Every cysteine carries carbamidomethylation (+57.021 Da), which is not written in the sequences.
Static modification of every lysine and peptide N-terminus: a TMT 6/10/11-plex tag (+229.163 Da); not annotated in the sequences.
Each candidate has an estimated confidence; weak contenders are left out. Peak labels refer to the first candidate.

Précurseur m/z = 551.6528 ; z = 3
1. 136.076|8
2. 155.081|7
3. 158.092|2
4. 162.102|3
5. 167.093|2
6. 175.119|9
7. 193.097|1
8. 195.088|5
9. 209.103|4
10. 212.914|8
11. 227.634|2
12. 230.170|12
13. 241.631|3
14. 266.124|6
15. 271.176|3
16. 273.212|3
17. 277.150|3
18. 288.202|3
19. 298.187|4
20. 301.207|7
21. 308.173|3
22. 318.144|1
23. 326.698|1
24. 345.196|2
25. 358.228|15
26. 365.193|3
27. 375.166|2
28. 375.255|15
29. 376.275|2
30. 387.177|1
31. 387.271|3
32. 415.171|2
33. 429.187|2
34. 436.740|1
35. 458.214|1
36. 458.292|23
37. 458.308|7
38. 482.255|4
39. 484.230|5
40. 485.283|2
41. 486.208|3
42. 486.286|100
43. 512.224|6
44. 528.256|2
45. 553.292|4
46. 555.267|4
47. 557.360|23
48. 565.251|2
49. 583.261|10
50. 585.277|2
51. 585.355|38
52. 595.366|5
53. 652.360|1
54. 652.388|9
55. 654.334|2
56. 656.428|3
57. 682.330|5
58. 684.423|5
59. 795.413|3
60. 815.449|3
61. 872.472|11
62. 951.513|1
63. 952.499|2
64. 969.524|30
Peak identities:
y1 +R	175.119
y2 +L	288.202
y3 +V	387.271
y4 +A	458.308
y5 +H	595.366
y5++	298.187
y6 +G	652.388
y6++	326.698
y7 +Y	815.449
y8 +G	872.472
y8++	436.740
y9 +P	969.524
b5	684.423
y1-NH3	158.092
y2-NH3	271.176
y9-NH3	952.499
a5	656.428
internal GHA	266.124
internal HAV	308.173
internal PGY	318.144
internal GHAV	365.193
internal PGYG	375.166
internal GYGH	415.171
internal YGHA	429.187
internal PGYGH	512.224
internal PGYGHA	583.261
imm. Y	136.076
tag ion	230.170
Top candidate: GGQVIPGYGHAVLR
Confidence: probable
Alternatives: none
PTMs: only the fixed ones | Chemical formula: C72[13C]4H122N21[15N]O19 | Monoisotopic mass: 1651.9361 Da | Precursor mass error: +0.3 ppm | Explained intensity: 33% | Cleavages seen: 9 of 13 | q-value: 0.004 | Neutral mass: 1651.937 Da | Residues the ladder does not order: G1-I5

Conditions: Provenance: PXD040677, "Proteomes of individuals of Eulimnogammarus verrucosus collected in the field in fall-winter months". Whole animals ground in liquid nitrogen, SDS lysis, SP3 reduction, alkylation, trypsin digestion and TMT 10-plex labelling; nano-UPLC C18 reversed-phase 150 min gradient, Q Exactive HF, HCD; MaxQuant processing. Conditions of this sample: organism: Eulimnogammarus verrucosus; material: whole body; setting: lake littoral, field collected. For digestion, trypsin was used. Acquisition instrument: Q Exactive HF. Charge deconvolution was applied to those fragments whose charge was readable.